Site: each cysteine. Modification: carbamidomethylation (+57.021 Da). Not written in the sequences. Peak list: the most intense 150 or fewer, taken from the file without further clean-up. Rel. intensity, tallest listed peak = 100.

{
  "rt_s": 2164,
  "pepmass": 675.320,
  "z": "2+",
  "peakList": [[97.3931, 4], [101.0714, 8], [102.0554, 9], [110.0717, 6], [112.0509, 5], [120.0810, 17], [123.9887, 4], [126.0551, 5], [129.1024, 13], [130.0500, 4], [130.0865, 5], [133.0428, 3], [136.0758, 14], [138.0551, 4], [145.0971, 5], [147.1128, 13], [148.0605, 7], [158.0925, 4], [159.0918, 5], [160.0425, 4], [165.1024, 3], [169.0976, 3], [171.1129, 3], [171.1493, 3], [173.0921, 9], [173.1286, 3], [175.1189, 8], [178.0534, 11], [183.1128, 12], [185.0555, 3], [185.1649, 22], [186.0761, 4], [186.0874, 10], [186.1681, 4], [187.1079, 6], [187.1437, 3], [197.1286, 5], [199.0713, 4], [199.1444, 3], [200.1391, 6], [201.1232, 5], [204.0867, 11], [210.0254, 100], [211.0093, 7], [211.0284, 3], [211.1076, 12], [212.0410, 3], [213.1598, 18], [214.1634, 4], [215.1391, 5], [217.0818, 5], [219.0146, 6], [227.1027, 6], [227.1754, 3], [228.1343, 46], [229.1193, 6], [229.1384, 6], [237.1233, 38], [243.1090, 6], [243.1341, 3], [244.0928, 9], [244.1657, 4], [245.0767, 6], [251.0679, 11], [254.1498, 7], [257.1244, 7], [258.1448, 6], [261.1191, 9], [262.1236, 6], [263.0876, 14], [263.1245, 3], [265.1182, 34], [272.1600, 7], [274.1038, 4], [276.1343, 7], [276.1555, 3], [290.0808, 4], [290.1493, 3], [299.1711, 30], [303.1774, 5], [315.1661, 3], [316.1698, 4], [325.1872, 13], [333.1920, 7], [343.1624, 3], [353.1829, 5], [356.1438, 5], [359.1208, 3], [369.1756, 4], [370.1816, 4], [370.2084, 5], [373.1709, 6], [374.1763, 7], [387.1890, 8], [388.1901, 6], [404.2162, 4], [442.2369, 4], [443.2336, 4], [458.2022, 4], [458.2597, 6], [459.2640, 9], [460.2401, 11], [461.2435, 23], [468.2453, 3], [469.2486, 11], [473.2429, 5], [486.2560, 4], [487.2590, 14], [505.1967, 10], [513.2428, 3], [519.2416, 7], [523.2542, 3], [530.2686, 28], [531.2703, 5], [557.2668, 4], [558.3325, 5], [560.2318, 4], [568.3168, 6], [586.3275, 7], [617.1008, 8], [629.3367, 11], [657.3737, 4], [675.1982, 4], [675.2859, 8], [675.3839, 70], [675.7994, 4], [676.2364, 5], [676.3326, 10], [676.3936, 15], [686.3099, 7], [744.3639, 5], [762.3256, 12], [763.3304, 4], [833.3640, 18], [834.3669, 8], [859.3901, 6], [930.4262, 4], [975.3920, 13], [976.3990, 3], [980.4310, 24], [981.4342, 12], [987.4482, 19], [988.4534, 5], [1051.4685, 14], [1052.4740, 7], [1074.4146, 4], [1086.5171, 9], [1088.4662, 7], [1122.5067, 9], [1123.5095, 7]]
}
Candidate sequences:
1. LNAAFANEDQEK: firm
Formula: C57H88N16O22 | Monoisotopic mass: 1348.6259 Da | Backbone bonds with an ion: 9 of 11 | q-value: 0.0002 | Protein's organism: Porites lobata | Neutral mass: 1348.625 Da
Identified fragments:
ion	m/z
b2+	228.1343
b3+	299.1711
y8+	980.4310
y7+	833.3640
imm(F)	120.0810
y9+	1051.4685
y1+	147.1128
y1-H2O+	129.1024
y8+ 13C	981.4342
y6+	762.3256
b2-NH3+	211.1076
y10+	1122.5067
imm(E)	102.0554
imm(Q)	101.0714
y3-NH3+	387.1890
y7+ 13C	834.3669
y10+ 13C	1123.5095
y4+	519.2416
y9+ 13C	1052.4740
internal NAA	257.1244
a2+	200.1391
b2+ 13C	229.1384
y2-H2O+	258.1448
y1-NH3+	130.0865
b4+	370.2084
b4-NH3+	353.1829
y3+	404.2162
y6+ 13C	763.3304
internal AAF	290.1493
y2+	276.1555
internal NED	359.1208

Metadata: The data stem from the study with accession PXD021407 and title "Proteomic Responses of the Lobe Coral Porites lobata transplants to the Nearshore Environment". Sample species: Porites lobata. Recorded for this sample: material: coral fragment; extract: host S9 post-mitochondrial protein fraction, tryptic digest. Digestion protease: trypsin. The spectra come from Q Exactive, and fragmentation was by HCD.